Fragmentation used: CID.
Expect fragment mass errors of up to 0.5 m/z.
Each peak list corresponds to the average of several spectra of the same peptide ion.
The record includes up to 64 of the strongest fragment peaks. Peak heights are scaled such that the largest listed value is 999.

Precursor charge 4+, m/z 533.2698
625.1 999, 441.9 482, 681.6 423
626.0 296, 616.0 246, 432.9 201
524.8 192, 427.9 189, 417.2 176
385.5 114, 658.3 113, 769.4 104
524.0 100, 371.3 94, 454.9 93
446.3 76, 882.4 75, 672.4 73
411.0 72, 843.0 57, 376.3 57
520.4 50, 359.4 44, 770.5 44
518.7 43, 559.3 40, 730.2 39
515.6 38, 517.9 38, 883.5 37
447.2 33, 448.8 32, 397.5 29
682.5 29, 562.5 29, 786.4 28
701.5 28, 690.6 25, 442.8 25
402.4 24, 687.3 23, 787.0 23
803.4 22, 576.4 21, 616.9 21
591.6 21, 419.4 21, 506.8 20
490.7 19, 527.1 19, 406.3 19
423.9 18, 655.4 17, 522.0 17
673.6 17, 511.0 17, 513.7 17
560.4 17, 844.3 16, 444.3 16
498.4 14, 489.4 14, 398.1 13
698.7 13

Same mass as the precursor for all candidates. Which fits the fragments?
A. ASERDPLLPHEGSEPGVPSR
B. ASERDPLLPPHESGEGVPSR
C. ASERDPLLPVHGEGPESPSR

C
Matches (b and y ions) = 24 for A, 22 for B and 27 for C.

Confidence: 99%
Peak identities:
- y3, 359.4
- y4, 446.3
- y6, 672.4
- y11²⁺, 576.4
- y12²⁺, 625.1
- y12³⁺, 417.2
- y13²⁺, 681.6
- y13³⁺, 454.9
- y15³⁺, 524.8
- y18³⁺, 658.3
- b5, 559.3
- b7, 769.4
- b7²⁺, 385.5
- b8²⁺, 441.9
- b13²⁺, 701.5
- b16²⁺, 843.0
- y12-H2O²⁺, 616.0
- b5 M+1, 560.4
- y6 M+1, 673.6
- b7 M+1, 770.5